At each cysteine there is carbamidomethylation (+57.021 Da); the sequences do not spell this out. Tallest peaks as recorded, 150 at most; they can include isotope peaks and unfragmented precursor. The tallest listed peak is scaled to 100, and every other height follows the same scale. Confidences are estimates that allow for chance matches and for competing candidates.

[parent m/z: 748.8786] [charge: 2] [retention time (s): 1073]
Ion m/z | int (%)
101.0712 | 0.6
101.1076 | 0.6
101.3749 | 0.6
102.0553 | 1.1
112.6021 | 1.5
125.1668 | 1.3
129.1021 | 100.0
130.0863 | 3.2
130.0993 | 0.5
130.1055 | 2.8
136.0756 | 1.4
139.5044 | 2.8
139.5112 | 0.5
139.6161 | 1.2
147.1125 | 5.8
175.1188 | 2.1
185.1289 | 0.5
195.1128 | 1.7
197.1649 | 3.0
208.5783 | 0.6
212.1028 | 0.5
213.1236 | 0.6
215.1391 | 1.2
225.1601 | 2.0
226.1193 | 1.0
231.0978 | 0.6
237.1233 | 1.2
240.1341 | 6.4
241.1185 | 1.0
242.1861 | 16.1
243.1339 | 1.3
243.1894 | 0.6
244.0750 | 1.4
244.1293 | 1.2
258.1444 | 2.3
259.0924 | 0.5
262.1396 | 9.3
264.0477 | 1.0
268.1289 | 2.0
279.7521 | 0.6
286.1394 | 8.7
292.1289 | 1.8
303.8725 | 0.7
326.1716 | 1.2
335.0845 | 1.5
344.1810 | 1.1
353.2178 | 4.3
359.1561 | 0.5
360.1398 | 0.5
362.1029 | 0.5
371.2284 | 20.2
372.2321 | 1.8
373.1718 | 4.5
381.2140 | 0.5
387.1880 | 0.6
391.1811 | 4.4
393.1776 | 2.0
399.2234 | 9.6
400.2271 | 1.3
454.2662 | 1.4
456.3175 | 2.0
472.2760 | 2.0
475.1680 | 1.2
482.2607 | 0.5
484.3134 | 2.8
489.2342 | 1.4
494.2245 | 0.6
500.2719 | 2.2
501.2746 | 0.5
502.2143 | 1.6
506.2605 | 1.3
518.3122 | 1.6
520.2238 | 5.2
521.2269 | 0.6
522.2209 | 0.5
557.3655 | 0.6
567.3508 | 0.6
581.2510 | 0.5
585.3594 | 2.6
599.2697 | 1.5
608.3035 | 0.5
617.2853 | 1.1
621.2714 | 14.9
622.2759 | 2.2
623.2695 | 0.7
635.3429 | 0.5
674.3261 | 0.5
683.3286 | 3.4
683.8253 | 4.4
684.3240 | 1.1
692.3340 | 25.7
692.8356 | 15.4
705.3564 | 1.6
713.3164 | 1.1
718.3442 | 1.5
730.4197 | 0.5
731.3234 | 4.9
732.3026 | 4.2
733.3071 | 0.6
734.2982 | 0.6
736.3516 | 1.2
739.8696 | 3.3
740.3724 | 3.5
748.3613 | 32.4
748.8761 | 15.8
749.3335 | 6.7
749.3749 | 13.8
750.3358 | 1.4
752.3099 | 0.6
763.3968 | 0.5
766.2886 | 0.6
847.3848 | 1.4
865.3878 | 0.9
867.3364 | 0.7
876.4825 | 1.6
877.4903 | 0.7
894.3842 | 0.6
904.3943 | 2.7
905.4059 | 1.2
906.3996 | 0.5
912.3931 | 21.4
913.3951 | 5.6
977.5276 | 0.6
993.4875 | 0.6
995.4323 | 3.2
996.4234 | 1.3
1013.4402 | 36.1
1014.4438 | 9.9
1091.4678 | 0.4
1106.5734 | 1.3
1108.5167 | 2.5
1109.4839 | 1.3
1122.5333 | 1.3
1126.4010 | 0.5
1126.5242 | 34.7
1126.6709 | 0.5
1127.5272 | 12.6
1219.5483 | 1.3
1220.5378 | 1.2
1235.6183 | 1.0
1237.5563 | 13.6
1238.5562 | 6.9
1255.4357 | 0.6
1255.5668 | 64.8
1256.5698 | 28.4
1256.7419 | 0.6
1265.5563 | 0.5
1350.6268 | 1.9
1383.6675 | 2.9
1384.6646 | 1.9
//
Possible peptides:
  IKELTYQTEEDK (near certain, 99%)
Chemical formula: C65H105N15O25; Calculated monoisotopic mass: 1495.7406 Da; Mass error: +1.4 ppm; Matched intensity: 82%; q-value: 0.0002; Precursor neutral mass: 1495.743 Da
Assigned peaks: 129.10 is y(1)-H2O, 1255.57 is y(10), 1013.44 is y(8), 1126.52 is y(9), 1256.57 is y(10) M+1, 692.33 is y(11)++, 912.39 is y(7), 371.23 is b(3), 242.19 is b(2), 748.88 is parent++, 692.84 is y(11)++ M+1, 621.27 is y(5), 749.37 is parent++ M+1, 1237.56 is y(10)-H2O, 1127.53 is y(9) M+1, 1014.44 is y(8) M+1, 262.14 is y(2), 1238.56 is y(10)-H2O M+1, 240.13 is internal-KE-H2O, 147.11 is y(1), 913.40 is y(7) M+1, 520.22 is y(4), 731.32 is y(6)-H2O, 373.17 is y(3)-H2O, 683.83 is y(11)-NH3++, 391.18 is y(3), 353.22 is b(3)-H2O, 732.30 is y(6)-NH3, 740.37 is parent-H2O++ M+1, 683.33 is y(11)-H2O++, 739.87 is parent-H2O++, 995.43 is y(8)-H2O, 130.09 is y(1)-NH3, 1383.67 is y(11), 484.31 is b(4), 130.11 is y(1)-H2O M+1, 585.36 is b(5), 1108.52 is y(9)-H2O, 258.14 is internal-KE, 622.28 is y(5) M+1, 472.28 is internal-KELT, 225.16 is b(2)-NH3, 393.18 is internal-TYQ, 456.32 is a(4), 1384.66 is y(11) M+1, 372.23 is b(3) M+1, 292.13 is internal-YQ, 502.21 is y(4)-H2O, 876.48 is b(7), 136.08 is Y immonium, 1106.57 is b(9), 243.13 is internal-EL, 996.42 is y(8)-NH3, 506.26 is internal-LTYQ, 244.13 is y(2)-H2O, 326.17 is internal-ELT-H2O, 215.14 is internal-LT, 475.17 is internal-TEED, 344.18 is internal-ELT, 102.06 is E immonium, 684.32 is y(11)-NH3++ M+1, 1235.62 is b(10), 877.49 is b(7) M+1, 557.37 is a(5), 231.10 is internal-TE, 101.07 is Q immonium, 101.11 is K immonium, 894.38 is y(7)-H2O, 521.23 is y(4) M+1, 494.22 is internal-TYQT, 733.31 is y(6)-NH3 M+1, 567.35 is b(5)-H2O, 243.19 is b(2) M+1, 977.53 is b(8), 359.16 is internal-QTE, 360.14 is internal-TEE, 522.22 is internal-YQTE, 259.09 is internal-EE

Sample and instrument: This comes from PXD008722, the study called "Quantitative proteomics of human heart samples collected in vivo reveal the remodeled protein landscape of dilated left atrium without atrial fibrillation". The sample under study is from Homo sapiens. The proteins had been digested by trypsin. Which instrument and fragmentation? Q Exactive and HCD.